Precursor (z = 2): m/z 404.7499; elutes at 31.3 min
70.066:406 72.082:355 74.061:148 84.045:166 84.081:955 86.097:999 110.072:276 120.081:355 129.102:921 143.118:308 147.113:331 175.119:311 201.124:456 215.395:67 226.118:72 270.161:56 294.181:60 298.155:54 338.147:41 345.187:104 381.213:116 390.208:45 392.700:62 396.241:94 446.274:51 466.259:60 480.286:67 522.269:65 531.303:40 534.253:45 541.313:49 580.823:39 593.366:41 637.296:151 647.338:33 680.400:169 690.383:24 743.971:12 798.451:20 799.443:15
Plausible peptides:
* KSLVSFK	99%
Molecular formula: C38H65N9O10 | Share of listed intensity explained: 58% | Cleavages seen: 6 of 6 | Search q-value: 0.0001 | Protein: Lysine-specific demethylase 5B (Kdm5b, Q80Y84) | Organism: Mus musculus | Residues whose order the peaks leave open: none
Ions assigned: 72.08 is Imm-V; 84.08 is Imm-K-NH3; 86.10 is Imm-L/I; 120.08 is Imm-F; 129.10 is y1-H2O; 147.11 is y1; 294.18 is y2; 381.21 is y3; 396.24 is precursor-NH3 2+; 480.29 is y4; 593.37 is y5; 680.40 is y6

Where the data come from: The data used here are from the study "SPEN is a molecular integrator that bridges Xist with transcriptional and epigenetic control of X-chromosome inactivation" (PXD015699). Sample species: Mus musculus. The protein sample was treated with trypsin for digestion. The peptide ions were fragmented by HCD; the mass spectrometer was Q Exactive HF-X.